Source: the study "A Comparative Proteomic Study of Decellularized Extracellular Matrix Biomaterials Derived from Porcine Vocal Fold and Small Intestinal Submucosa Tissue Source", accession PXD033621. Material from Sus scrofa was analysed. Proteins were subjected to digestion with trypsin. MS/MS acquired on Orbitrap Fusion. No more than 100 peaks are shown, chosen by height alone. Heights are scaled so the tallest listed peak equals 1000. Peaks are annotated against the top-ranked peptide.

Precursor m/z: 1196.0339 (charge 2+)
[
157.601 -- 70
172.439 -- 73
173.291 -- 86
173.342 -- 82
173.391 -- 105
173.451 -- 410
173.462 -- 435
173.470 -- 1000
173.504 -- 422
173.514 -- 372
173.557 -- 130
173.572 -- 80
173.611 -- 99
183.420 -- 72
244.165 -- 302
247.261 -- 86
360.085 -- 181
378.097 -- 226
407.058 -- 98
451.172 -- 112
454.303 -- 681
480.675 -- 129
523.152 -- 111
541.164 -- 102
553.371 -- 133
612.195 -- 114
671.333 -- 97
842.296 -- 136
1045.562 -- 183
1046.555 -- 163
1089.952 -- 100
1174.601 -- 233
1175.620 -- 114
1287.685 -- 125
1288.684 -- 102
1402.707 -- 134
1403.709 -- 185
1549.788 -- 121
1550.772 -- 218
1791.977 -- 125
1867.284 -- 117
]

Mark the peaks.
244.17 -> y2 | 454.30 -> y4 | 553.37 -> y5 | 1045.56 -> y9 | 1174.60 -> y10 | 1287.69 -> y11 | 1402.71 -> y12 | 1549.79 -> y13 | 378.10 -> b3 | 541.16 -> b4 | 612.20 -> b5 | 842.30 -> b7 | 360.09 -> b3-18 | 523.15 -> b4-18 | 1288.68 -> y11 13C | 1403.71 -> y12 13C

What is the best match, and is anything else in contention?
C[Carboxymethyl]DTYATEFDLEAEEYVPLPK (firm, 99%)

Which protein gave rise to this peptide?
RuvB-like helicase (RUVBL1, A0A8D1M389), residues 206 to 225; it is shared, with other genes numbering 1.

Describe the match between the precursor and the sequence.
The m/z calculates to 1196.0329, so the error is +0.9 ppm.

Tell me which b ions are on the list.
b3, b4, b5 and b7.